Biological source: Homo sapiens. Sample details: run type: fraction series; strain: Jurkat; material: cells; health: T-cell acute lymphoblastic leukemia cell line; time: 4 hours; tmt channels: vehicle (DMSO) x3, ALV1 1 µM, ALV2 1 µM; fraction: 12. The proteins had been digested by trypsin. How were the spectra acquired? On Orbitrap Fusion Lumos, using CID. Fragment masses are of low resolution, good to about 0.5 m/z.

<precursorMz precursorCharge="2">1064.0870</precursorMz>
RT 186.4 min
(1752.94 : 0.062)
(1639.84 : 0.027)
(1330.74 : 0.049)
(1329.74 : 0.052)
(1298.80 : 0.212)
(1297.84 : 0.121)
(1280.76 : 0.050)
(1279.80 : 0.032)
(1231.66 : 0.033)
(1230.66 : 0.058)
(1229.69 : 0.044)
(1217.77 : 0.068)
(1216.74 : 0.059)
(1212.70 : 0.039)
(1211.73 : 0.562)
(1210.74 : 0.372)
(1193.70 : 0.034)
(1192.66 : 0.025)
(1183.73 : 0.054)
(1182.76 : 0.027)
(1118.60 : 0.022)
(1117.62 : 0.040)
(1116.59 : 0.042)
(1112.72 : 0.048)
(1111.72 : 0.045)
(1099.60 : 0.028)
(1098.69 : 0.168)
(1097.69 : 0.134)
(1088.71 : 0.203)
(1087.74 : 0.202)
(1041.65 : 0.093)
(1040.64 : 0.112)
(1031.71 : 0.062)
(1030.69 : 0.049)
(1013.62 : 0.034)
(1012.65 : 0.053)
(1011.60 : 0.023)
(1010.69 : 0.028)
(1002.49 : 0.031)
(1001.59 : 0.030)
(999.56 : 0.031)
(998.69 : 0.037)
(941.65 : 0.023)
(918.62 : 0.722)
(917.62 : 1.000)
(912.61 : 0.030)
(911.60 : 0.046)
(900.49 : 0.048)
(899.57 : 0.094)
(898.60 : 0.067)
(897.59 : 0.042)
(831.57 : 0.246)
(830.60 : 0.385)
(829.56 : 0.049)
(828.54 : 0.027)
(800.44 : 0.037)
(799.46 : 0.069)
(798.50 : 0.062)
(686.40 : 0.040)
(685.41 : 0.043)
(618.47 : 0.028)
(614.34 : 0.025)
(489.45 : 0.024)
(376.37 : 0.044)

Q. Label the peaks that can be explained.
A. 917.62 is y6+; 918.62 is y6+ M+1; 830.60 is y5+; 1210.74 is b11+; 831.57 is y5+ M+1; 1087.74 is y8+; 1097.69 is b10+; 1297.84 is b12+; 1040.64 is b9+; 899.57 is y6-H2O+ or y14-H2O++; 1041.65 is b9+ M+1; 798.50 is b7+; 1216.74 is y9+; 1280.76 is b12-NH3+; 1030.69 is y7+; 911.60 is b8+; 376.37 is y1+; 1279.80 is b12-H2O+; 912.61 is b8+ M+1; 618.47 is y3+; 1182.76 is a11+; 1192.66 is b11-H2O+; 489.45 is y2+

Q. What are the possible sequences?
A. LVVLDEELEGISPDELK[+229.1629]
Conf.: 0.99
Not ruled out: n/a

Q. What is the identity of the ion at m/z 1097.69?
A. m/z 1097.69, ion b10+, the first 10 residues (LVVLDEELEG), charge 1+.